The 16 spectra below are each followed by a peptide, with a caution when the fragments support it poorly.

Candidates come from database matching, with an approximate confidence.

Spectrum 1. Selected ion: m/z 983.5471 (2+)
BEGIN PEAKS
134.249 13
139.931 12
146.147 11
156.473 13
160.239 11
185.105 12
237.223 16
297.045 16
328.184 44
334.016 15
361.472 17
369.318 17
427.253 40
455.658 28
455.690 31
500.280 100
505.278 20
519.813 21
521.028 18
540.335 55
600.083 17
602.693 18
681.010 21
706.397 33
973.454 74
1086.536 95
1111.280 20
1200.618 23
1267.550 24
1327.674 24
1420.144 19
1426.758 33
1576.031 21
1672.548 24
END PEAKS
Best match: IVDVLVQLLNTEEPVER
Est. probability: 90%
Calculated monoisotopic mass: 1965.0783 Da
Backbone bonds with an ion: 7 of 16
Order not shown by the fragments: I1-D3, Q7-L8, N10-E13, P14-R17
Explained peaks: 500.280 y4, 973.454 y8, 1086.536 y9, 1327.674 y11, 1426.758 y12, 328.184 b3, 427.253 b4, 540.335 b5

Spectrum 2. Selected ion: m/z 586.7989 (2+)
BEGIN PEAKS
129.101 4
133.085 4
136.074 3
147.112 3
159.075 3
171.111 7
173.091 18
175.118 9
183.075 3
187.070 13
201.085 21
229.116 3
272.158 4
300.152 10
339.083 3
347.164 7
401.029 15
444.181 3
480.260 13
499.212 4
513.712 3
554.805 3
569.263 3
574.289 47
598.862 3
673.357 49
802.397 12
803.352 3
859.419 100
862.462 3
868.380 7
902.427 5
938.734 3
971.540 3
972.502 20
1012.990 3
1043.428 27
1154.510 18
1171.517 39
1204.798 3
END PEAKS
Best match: EALGEVLNGDR
Est. probability: 99%
Calculated monoisotopic mass: 1171.5833 Da
Backbone bonds with an ion: 7 of 10
Order not shown by the fragments: E1-A2, L7-N8, G9-D10
Explained peaks: 175.118 y1, 347.164 y3, 574.289 y5, 673.357 y6, 802.397 y7, 859.419 y8, 972.502 y9, 201.085 b2, 444.181 y4-NH3, 183.075 b2-H2O, 173.091 a2, 159.075 internal-GE-CO, 171.111 internal-LG, 187.070 internal-GE, 229.116 internal-EV, 300.152 internal-LGE

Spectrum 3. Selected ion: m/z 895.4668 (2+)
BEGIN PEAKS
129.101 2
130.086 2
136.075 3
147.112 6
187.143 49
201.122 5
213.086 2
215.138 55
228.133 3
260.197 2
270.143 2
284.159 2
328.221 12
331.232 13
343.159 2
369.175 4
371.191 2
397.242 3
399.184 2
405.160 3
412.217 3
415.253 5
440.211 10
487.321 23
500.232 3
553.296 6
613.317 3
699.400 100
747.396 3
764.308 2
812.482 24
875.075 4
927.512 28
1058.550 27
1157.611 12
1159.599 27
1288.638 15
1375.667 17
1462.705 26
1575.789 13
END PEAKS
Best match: TILSSETMDIPDGVAIK
Est. probability: 99%
Calculated monoisotopic mass: 1788.9179 Da
Backbone bonds with an ion: 13 of 16
Order not shown by the fragments: T1-I2, P11-D12, G13-V14
Explained peaks: 147.112 y1, 260.197 y2, 331.232 y3, 487.321 y5, 699.400 y7, 812.482 y8, 927.512 y9, 1058.550 y10, 1159.599 y11, 1288.638 y12, 1375.667 y13, 1462.705 y14, 1575.789 y15, 215.138 b2, 328.221 b3, 415.253 b4, 129.101 y1-H2O, 130.086 y1-NH3, 397.242 b4-H2O, 613.317 b6-H2O, 187.143 a2, 201.122 internal-LS, 213.086 internal-PD, 228.133 internal-GVA, 343.159 internal-DGVA, 369.175 internal-PDGV, 405.160 internal-SSET, 440.211 internal-PDGVA, 553.296 internal-PDGVAI

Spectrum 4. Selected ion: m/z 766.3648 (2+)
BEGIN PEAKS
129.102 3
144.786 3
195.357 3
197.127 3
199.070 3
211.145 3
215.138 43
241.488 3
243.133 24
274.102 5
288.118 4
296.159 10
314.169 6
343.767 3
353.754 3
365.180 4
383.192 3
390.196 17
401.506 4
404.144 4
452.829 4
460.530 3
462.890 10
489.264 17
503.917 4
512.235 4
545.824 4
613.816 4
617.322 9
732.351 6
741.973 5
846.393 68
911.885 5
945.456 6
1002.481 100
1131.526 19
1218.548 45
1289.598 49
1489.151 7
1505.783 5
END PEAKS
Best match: EIASEGVNDQVNEK
Est. probability: 99%
Calculated monoisotopic mass: 1530.7162 Da
Backbone bonds with an ion: 10 of 13
Order not shown by the fragments: E1-I2, N12-K14
Explained peaks: 390.196 y3, 489.264 y4, 617.322 y5, 732.351 y6, 846.393 y7, 945.456 y8, 1002.481 y9, 1131.526 y10, 1218.548 y11, 1289.598 y12, 243.133 b2, 314.169 b3, 129.102 y1-H2O, 296.159 b3-H2O, 383.192 b4-H2O, 512.235 b5-H2O, 215.138 a2, 274.102 internal-SEG, 288.118 internal-ASE

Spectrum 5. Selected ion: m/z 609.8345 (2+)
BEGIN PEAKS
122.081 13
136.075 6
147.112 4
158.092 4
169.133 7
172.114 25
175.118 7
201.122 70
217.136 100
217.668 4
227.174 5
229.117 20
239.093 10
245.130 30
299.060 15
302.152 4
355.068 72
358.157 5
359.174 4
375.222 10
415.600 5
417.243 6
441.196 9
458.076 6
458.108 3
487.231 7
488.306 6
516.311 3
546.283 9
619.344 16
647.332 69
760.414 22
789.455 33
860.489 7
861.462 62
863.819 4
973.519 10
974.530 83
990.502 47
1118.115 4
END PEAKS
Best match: MINAGIMIIDK
Est. probability: 99%
Calculated monoisotopic mass: 1217.6512 Da
Backbone bonds with an ion: 8 of 10
Order not shown by the fragments: M1-I2, I9-D10
Explained peaks: 147.112 y1, 375.222 y3, 488.306 y4, 619.344 y5, 789.455 y7, 860.489 y8, 974.530 y9, 245.130 b2, 359.174 b3, 487.231 b5, 217.136 a2, 302.152 internal-GIM

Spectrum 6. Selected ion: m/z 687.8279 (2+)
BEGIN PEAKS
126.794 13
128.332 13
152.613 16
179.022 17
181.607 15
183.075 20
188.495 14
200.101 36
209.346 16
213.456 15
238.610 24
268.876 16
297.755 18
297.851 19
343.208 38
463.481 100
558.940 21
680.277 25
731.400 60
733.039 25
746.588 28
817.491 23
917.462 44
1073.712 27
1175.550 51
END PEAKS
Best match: AQEEGETSSIPAR
Est. probability: 90%
Calculated monoisotopic mass: 1373.6423 Da
Backbone bonds with an ion: 4 of 12
Order not shown by the fragments: A1-Q2, G5-E6, T7-I10, P11-R13
Explained peaks: 343.208 y3, 731.400 y7, 917.462 y9, 1175.550 y11, 200.101 b2, 183.075 b2-NH3

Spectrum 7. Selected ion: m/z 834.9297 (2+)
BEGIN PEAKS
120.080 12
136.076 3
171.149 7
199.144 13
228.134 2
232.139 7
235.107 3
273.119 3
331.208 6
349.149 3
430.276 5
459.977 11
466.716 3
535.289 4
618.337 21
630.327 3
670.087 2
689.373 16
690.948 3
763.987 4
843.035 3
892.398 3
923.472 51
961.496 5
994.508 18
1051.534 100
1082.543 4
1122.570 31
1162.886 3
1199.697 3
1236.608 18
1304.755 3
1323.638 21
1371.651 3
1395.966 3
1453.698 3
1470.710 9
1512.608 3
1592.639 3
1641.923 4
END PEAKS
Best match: VVFSNAGASFAGMVVGR
Est. probability: 99%
Calculated monoisotopic mass: 1667.8454 Da
Backbone bonds with an ion: 11 of 16
Order not shown by the fragments: A6-G7, S9-F10, G12-M13, G16-R17
Explained peaks: 232.139 y2, 331.208 y3, 430.276 y4, 618.337 y6, 689.373 y7, 923.472 y9, 994.508 y10, 1122.570 y12, 1236.608 y13, 1323.638 y14, 1470.710 y15, 199.144 b2, 1453.698 y15-NH3, 171.149 a2, 235.107 internal-FS, 273.119 internal-SNA, 349.149 internal-FSN, 120.080 imm(F)

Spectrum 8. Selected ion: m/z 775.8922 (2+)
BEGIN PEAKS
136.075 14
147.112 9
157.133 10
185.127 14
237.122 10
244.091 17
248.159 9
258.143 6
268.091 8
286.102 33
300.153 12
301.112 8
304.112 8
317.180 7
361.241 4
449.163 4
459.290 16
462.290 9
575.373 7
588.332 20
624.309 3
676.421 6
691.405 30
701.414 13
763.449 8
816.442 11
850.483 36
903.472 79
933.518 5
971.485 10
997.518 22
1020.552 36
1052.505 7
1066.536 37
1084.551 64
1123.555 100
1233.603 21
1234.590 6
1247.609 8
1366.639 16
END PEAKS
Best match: LADQGYSDIEIAQK
Est. probability: 99%
Calculated monoisotopic mass: 1549.7624 Da
Backbone bonds with an ion: 10 of 13
Order not shown by the fragments: L1-A2, I11-Q13
Explained peaks: 147.112 y1, 459.290 y4, 588.332 y5, 701.414 y6, 816.442 y7, 903.472 y8, 1066.536 y9, 1123.555 y10, 1366.639 y12, 185.127 b2, 300.153 b3, 258.143 y2-NH3, 1233.603 y11-H2O, 1234.590 y11-NH3, 157.133 a2, 244.091 internal-DQ, 301.112 internal-DQG, 136.075 imm(Y)

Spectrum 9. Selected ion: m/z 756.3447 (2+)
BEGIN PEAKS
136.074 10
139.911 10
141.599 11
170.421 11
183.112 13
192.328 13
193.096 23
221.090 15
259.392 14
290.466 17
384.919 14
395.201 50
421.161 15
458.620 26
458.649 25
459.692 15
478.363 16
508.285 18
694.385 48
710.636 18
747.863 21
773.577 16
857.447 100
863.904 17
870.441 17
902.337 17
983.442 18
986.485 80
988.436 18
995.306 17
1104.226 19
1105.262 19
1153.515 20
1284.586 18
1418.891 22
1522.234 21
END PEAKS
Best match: GYASM[Oxidation]EYSVIGYR
Est. probability: 99%
Calculated monoisotopic mass: 1510.6762 Da
Backbone bonds with an ion: 6 of 12
Order not shown by the fragments: G1-Y2, A3-M5, S8-V9, G11-R13
Explained peaks: 395.201 y3, 508.285 y4, 694.385 y6, 857.447 y7, 986.485 y8, 221.090 b2, 193.096 a2, 136.074 imm(Y)

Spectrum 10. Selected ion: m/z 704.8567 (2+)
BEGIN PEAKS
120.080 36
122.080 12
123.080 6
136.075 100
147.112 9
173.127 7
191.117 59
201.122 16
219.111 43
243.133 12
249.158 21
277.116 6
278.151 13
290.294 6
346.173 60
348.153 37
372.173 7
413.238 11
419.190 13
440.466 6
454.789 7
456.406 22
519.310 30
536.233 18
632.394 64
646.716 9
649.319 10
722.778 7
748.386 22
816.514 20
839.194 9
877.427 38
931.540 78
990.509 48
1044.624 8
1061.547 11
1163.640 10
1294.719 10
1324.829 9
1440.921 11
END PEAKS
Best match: AFEALEVLEEMK
Est. probability: 99%
Calculated monoisotopic mass: 1407.6956 Da
Backbone bonds with an ion: 9 of 11
Order not shown by the fragments: A1-F2
Explained peaks: 147.112 y1, 278.151 y2, 536.233 y4, 649.319 y5, 748.386 y6, 877.427 y7, 990.509 y8, 1061.547 y9, 219.111 b2, 348.153 b3, 419.190 b4, 191.117 a2, 372.173 internal-LEE, 413.238 internal-ALEV, 120.080 imm(F)

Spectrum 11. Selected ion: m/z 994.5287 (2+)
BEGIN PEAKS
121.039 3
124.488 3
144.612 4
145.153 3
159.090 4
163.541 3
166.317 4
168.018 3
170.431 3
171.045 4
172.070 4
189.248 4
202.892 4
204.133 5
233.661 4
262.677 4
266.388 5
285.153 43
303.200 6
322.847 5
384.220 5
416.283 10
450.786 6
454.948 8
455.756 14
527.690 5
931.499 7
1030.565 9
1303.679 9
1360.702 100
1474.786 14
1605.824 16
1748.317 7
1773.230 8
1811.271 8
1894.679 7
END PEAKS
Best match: NGIVMLGSWVETGDILVGK
Est. probability: 99%
Calculated monoisotopic mass: 1987.0448 Da
Backbone bonds with an ion: 10 of 18
Order not shown by the fragments: N1-G2, M5-L6, S8-W9, E11-I15, G18-K19
Explained peaks: 204.133 y2, 303.200 y3, 416.283 y4, 931.499 y9, 1030.565 y10, 1303.679 y12, 1360.702 y13, 172.070 b2, 285.153 b3, 384.220 b4, 159.090 imm(W)

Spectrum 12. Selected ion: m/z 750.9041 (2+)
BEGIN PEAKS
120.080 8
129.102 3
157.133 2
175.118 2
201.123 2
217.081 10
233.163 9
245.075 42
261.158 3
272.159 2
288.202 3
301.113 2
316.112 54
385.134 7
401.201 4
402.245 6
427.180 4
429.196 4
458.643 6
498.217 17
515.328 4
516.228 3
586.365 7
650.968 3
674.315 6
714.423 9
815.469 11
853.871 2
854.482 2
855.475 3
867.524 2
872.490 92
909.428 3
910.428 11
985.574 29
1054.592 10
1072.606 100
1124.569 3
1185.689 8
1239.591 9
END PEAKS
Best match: DEAISIGTQALNLR
Est. probability: 99%
Calculated monoisotopic mass: 1499.7944 Da
Backbone bonds with an ion: 12 of 13
Order not shown by the fragments: D1-E2
Explained peaks: 175.118 y1, 288.202 y2, 402.245 y3, 515.328 y4, 586.365 y5, 714.423 y6, 815.469 y7, 872.490 y8, 985.574 y9, 1072.606 y10, 1185.689 y11, 245.075 b2, 316.112 b3, 429.196 b4, 516.228 b5, 854.482 y8-H2O, 1054.592 y10-H2O, 498.217 b5-H2O, 217.081 a2, 401.201 a4, 201.123 internal-IS, 272.159 internal-AIS

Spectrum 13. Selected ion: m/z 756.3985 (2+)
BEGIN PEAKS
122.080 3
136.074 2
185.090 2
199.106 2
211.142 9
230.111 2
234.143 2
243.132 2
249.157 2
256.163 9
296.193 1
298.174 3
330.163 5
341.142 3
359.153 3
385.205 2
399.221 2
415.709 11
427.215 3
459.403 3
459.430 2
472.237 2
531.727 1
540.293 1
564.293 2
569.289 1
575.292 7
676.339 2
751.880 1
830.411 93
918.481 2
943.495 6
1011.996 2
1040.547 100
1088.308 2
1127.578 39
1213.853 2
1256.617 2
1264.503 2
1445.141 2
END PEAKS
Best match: AALESPLPGTPTAMR
Est. probability: 99%
Calculated monoisotopic mass: 1510.7814 Da
Backbone bonds with an ion: 7 of 14
Order not shown by the fragments: A1-L3, P8-G9, P11-R15
Explained peaks: 575.292 y5, 676.339 y6, 830.411 y8, 415.709 y8²⁺, 943.495 y9, 1040.547 y10, 1127.578 y11, 564.293 y11²⁺, 1256.617 y12, 256.163 b3, 385.205 b4, 472.237 b5, 569.289 b6, 185.090 internal-SP, 199.106 internal-TP, 211.142 internal-PL, 243.132 internal-LE, 298.174 internal-SPL, 330.163 internal-LES, 427.215 internal-LESP

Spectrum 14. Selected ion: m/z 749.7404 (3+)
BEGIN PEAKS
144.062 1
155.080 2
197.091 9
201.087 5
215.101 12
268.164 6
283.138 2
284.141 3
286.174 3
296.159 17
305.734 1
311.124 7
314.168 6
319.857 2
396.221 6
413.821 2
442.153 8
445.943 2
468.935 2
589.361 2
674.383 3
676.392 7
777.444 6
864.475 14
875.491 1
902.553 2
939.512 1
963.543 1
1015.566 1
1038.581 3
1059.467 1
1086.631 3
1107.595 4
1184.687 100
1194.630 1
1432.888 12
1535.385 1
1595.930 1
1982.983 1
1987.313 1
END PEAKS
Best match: [Acetyl]-ASPLESLLSISGSVSTSSTLIR
Est. probability: 70%
Runners-up: [Acetyl]-ASLPESLLSISGSVSTSSTLIR - 15%
The peaks leave doubt about the order of one residue pair.
Explained peaks under the best match: 589.361 y5, 676.392 y6, 777.444 y7, 864.475 y8, 963.543 y9, 1107.595 y11, 1194.630 y12, 201.087 b2

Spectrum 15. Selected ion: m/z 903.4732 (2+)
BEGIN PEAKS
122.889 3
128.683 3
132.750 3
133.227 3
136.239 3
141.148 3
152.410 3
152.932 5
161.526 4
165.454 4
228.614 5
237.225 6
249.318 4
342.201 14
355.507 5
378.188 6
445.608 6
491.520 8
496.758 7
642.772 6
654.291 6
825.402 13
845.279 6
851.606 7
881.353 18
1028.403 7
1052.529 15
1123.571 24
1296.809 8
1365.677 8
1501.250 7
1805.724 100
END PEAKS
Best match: IDLVNQANIYEASVTR
Est. probability: 90%
Calculated monoisotopic mass: 1804.9319 Da
Backbone bonds with an ion: 5 of 15
Order not shown by the fragments: I1-L3, N5-Q6, N8-I9, Y10-R16
Explained peaks: 825.402 y7, 1052.529 y9, 1123.571 y10, 1365.677 y12, 342.201 b3

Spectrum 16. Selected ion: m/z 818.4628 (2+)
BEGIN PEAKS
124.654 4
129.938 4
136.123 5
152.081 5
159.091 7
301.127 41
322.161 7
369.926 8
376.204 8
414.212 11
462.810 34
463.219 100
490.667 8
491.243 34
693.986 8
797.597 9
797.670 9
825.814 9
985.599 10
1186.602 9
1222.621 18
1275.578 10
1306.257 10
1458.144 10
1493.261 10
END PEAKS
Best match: YHLTGLPKDTIHIK
Est. probability: 60%
Explained peaks: 301.127 b2, 414.212 b3

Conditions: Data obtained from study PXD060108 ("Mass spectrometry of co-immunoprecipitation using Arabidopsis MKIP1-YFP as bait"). The sample was obtained from Arabidopsis thaliana. Co-immunoprecipitation with anti-YFP beads coupled to shotgun proteomics was used to identify proteins bound to the plastid protein MKIP1 in Arabidopsis lines expressing MKIP1-YFP, with untransformed wild-type (Col-0) plants as controls. Three independent experiments with multiple replicate plants were analysed separately. The proteins underwent trypsin digestion. Recorded on Q Exactive. Fragment m/z values are singly charged equivalents where a charge could be assigned, and as recorded otherwise.